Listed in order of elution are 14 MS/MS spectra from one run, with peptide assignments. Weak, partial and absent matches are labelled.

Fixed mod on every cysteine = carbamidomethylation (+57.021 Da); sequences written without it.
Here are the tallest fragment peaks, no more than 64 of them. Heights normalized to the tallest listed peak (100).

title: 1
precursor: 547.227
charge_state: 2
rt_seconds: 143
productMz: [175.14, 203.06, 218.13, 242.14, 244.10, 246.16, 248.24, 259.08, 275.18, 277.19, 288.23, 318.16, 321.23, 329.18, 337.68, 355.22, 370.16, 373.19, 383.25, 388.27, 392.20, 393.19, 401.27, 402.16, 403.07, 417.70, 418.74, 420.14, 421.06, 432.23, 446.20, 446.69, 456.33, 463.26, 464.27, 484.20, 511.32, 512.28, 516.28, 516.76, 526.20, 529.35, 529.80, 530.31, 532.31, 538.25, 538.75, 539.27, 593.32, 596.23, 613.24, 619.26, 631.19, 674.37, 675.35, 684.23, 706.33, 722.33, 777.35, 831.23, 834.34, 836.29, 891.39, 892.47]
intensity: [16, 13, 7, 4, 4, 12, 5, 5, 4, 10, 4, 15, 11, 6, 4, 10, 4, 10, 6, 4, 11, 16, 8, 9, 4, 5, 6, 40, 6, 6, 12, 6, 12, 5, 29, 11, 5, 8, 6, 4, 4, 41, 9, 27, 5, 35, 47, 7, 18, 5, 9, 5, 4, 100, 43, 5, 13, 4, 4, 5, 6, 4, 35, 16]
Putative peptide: none found

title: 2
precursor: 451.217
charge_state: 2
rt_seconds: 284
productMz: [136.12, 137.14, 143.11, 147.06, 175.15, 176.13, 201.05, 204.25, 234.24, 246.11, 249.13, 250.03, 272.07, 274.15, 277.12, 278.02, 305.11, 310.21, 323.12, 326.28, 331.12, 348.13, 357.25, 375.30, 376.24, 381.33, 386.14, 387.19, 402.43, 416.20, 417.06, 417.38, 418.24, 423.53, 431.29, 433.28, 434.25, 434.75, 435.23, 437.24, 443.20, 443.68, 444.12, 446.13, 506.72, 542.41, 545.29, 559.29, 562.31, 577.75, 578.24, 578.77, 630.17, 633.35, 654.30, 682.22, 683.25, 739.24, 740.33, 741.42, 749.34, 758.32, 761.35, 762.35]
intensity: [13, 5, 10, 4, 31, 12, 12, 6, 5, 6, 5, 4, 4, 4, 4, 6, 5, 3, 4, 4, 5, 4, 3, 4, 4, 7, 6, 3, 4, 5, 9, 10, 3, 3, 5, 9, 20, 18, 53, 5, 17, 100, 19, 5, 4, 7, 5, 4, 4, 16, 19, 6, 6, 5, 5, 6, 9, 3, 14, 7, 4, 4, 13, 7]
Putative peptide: none found

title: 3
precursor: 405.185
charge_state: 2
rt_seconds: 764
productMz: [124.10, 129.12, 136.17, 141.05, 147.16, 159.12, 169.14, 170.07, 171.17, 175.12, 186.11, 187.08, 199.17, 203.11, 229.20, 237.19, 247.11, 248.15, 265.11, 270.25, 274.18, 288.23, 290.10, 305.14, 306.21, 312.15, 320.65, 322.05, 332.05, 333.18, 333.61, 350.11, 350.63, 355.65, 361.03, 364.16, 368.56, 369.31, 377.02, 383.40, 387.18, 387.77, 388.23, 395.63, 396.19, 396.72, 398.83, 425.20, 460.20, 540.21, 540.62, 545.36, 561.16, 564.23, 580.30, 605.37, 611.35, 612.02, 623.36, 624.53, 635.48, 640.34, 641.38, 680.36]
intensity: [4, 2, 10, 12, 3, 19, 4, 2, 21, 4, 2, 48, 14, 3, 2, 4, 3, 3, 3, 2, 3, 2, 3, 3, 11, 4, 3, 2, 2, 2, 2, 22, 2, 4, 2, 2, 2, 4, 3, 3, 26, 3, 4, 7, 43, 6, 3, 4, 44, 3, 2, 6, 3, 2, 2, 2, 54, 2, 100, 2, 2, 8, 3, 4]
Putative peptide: no confident match

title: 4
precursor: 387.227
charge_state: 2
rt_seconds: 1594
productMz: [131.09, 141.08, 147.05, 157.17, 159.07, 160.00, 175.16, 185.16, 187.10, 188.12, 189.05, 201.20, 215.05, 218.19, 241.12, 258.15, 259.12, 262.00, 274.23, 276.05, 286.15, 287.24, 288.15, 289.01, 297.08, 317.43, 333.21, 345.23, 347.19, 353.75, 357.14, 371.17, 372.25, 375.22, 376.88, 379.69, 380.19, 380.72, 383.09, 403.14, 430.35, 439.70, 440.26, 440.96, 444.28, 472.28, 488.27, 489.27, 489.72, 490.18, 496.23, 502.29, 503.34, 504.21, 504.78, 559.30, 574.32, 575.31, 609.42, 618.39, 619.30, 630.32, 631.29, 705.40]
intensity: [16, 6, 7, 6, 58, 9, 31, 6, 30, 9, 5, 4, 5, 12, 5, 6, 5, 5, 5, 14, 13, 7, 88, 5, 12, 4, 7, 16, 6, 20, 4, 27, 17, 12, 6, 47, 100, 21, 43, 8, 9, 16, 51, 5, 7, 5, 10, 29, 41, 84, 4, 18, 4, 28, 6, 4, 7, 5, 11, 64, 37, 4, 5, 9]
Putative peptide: GTVLEVR
P(correct): 0.50
Lower-ranked matches: nothing close
Explained peaks: {"175.16": "y1", "274.23": "y2", "403.14": "y3", "159.07": "b2", "258.15": "b3", "371.17": "b4", "157.17": "y1-H2O", "141.08": "b2-H2O", "131.09": "a2", "472.28": "a5"}

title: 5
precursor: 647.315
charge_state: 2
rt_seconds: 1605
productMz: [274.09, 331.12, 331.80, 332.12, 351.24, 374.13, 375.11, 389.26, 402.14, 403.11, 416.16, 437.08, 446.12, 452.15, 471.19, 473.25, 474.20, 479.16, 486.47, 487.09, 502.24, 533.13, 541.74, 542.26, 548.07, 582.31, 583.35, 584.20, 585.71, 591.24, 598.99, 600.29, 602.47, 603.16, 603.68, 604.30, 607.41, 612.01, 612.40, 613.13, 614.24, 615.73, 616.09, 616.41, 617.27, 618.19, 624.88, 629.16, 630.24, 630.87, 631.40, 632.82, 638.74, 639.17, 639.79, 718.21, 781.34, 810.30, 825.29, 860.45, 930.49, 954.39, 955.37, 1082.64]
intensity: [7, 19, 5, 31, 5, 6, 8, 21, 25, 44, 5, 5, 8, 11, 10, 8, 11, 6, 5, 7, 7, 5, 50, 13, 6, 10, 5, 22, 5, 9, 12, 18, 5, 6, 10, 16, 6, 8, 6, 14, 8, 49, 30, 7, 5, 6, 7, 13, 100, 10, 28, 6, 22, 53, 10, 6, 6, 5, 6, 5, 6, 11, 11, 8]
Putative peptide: not identified

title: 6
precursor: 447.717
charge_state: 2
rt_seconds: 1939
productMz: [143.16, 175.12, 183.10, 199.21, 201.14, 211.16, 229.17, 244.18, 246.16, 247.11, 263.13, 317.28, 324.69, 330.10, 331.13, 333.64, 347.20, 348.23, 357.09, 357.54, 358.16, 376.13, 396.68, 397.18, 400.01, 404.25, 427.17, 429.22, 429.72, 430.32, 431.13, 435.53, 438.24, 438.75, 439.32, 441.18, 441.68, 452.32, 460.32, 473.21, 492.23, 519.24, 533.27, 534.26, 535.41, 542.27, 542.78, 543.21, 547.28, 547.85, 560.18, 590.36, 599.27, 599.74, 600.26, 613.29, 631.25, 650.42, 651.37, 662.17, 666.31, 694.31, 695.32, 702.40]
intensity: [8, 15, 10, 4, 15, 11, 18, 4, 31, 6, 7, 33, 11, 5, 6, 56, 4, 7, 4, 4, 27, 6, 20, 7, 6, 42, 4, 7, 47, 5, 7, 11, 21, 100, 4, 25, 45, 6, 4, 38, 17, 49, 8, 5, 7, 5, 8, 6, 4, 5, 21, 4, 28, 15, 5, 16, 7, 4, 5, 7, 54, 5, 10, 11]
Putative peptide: EVFDSAAR
P(correct): 0.95
Lower-ranked matches: nothing close
Explained peaks: {"175.12": "y1", "246.16": "y2", "317.28": "y3", "404.25": "y4", "519.24": "y5", "666.31": "y6", "333.64": "y6(2+)", "376.13": "b3", "324.69": "y6-H2O(2+)", "211.16": "b2-H2O", "358.16": "b3-H2O", "473.21": "b4-H2O", "560.18": "b5-H2O", "631.25": "b6-H2O", "702.40": "b7-H2O", "201.14": "a2", "348.23": "a3", "229.17": "b2 or y2-NH3", "438.75": "parent-H2O(2+)"}

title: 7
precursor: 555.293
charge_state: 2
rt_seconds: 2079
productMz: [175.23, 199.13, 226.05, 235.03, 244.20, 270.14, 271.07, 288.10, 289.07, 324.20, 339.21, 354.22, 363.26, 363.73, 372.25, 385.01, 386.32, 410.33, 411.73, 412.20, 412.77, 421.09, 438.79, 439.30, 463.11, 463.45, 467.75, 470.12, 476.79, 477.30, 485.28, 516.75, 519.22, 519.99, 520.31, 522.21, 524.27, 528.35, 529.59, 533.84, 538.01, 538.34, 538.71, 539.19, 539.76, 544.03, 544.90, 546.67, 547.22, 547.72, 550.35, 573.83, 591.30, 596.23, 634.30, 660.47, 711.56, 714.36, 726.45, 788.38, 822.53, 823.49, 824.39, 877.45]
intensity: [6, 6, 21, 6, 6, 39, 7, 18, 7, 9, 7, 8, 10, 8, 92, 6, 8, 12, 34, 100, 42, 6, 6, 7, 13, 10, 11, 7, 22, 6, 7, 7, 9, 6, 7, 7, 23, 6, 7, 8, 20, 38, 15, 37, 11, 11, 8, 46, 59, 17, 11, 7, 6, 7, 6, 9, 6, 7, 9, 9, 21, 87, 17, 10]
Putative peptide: unknown

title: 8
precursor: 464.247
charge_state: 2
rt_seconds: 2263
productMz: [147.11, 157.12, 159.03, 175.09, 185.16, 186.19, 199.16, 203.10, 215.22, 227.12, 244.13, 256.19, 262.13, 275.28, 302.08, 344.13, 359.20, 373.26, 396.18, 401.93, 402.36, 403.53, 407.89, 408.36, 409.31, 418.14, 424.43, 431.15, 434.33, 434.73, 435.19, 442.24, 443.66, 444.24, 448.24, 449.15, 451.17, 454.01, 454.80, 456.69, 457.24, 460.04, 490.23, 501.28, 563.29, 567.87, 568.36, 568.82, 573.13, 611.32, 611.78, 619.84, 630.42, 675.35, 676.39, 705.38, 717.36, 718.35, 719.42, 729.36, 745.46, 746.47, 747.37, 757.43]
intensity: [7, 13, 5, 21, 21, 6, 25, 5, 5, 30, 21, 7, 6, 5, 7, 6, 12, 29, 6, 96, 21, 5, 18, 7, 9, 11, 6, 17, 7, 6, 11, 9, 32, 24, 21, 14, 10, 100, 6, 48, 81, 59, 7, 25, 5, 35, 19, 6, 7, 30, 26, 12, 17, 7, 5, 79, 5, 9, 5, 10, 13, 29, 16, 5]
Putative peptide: unassigned

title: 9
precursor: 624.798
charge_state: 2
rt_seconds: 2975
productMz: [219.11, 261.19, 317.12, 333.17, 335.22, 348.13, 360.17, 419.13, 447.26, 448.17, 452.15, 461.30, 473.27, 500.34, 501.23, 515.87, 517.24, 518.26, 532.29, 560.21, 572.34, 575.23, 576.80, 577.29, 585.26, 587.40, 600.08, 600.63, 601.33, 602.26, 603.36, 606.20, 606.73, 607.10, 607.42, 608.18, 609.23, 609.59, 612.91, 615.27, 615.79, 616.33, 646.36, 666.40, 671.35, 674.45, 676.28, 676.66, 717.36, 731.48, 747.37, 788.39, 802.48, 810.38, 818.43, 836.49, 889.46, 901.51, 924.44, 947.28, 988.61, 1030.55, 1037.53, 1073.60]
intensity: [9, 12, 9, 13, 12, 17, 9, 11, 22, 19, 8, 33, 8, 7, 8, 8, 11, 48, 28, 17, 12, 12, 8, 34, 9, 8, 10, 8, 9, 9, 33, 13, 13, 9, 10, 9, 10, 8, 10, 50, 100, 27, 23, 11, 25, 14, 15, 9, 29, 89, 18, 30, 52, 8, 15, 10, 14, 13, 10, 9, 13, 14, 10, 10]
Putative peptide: AGATEAAVELCR picked at isotope +1
P(correct): 0.90
Lower-ranked matches: nothing close
Explained peaks: {"335.22": "y2", "577.29": "y4", "676.28": "y5", "747.37": "y6", "818.43": "y7", "501.23": "b6", "572.34": "b7", "671.35": "b8", "1073.60": "b11", "317.12": "y2-H2O", "473.27": "a6", "560.21": "y4-NH3 or y10(2+)", "615.79": "parent-H2O(2+)"}

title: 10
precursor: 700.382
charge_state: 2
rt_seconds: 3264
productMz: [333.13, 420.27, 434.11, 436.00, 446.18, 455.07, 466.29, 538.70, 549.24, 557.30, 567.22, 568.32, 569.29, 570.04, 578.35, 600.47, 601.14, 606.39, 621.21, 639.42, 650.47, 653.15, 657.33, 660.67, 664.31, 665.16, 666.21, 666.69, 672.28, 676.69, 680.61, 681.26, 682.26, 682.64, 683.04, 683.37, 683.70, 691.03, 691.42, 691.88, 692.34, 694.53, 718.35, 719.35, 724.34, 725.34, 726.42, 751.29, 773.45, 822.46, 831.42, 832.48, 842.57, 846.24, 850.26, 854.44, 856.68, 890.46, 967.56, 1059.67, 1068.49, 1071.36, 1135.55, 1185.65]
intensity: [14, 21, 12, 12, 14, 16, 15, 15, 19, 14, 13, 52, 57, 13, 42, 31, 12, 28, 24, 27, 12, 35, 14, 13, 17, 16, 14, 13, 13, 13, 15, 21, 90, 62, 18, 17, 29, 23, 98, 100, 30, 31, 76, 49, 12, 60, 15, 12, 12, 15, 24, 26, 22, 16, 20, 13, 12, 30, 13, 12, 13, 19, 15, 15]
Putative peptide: unidentified

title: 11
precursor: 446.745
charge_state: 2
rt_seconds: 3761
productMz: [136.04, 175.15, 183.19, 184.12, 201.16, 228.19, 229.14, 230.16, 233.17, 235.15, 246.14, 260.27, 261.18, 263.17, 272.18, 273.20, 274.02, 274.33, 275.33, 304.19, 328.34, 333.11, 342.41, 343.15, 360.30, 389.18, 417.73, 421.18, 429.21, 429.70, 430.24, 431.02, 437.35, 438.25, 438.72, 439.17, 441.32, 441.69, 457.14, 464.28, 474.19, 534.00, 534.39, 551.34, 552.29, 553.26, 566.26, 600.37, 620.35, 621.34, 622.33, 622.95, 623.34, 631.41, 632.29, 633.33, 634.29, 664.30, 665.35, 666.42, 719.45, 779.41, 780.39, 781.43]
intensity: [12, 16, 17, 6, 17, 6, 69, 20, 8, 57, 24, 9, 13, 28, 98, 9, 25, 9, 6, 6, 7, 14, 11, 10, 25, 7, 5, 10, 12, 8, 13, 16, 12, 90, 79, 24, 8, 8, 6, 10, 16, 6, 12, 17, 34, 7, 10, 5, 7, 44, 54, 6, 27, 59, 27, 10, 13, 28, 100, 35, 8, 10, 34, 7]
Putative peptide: IDLNYVR
P(correct): 0.90
Lower-ranked matches: nothing close
Explained peaks: {"175.15": "y1", "437.35": "y3", "551.34": "y4", "664.30": "y5", "779.41": "y6", "229.14": "b2", "201.16": "a2", "438.72": "parent-NH3(2+)", "136.04": "Imm-Y"}

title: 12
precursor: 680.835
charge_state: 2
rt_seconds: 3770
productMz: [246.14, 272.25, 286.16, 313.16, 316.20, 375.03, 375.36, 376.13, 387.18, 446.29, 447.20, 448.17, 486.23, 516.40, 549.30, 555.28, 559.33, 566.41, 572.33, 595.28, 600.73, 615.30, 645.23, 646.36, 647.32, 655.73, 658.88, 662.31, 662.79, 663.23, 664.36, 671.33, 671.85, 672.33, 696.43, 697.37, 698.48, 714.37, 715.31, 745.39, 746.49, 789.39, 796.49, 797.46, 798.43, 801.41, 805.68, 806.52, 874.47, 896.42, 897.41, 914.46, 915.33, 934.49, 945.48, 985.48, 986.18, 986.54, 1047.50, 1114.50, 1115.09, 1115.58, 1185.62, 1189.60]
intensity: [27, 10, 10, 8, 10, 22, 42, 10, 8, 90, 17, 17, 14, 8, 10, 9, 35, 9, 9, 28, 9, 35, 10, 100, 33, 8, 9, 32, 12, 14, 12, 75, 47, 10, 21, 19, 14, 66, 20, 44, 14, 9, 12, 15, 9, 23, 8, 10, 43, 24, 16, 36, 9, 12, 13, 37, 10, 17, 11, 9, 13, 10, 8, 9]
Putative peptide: TASDAAEPTTGALR
P(correct): 0.35
Lower-ranked matches: nothing close
Explained peaks: {"375.36": "b4", "446.29": "b5", "646.36": "b7", "945.48": "b10", "671.85": "parent-H2O(2+)", "447.20": "b5 iso1", "647.32": "b7 iso1"}

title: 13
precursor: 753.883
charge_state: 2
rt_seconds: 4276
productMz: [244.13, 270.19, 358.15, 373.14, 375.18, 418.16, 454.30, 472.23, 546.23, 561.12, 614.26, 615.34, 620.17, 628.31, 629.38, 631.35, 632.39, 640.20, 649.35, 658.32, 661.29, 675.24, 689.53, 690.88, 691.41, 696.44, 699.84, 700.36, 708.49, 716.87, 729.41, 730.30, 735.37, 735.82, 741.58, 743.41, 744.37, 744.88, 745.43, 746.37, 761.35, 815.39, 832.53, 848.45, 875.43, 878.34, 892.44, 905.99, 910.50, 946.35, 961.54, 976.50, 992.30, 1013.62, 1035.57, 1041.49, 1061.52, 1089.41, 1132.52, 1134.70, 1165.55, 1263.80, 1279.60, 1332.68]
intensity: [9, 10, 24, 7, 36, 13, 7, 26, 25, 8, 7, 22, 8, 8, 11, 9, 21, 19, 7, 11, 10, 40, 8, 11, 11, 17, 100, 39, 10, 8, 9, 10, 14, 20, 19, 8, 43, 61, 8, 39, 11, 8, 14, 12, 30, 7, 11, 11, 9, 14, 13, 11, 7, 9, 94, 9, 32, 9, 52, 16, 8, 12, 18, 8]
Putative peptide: DKEVPIEVSEFSK
P(correct): 0.70
Lower-ranked matches: nothing close
Explained peaks: {"696.44": "y6", "1035.57": "y9", "1134.70": "y10", "1263.80": "y11", "632.39": "y11(2+)", "244.13": "b2", "373.14": "b3", "472.23": "b4", "910.50": "b8", "454.30": "b4-H2O", "892.44": "b8-H2O", "1332.68": "a12", "744.88": "parent-H2O(2+)"}

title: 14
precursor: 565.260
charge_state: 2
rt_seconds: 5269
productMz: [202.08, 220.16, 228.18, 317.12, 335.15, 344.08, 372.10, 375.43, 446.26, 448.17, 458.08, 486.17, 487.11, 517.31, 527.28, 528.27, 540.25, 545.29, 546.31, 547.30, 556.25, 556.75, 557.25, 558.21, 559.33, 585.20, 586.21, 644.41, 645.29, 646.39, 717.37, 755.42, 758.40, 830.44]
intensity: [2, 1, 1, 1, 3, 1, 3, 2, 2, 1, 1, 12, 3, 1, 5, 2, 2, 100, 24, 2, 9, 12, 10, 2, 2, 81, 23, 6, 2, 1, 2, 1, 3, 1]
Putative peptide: unidentified

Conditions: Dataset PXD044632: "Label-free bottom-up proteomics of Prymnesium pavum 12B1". Species sampled: Prymnesium parvum. Sample details: strain: 12B1; material: lyophilized cell pellet; extract: tryptic peptides (urea/SDS lysate). Proteins were proteolysed with trypsin. The instrument was Orbitrap Fusion, and the fragmentation method was CID. MS2 resolution: low (0.5 m/z tolerance).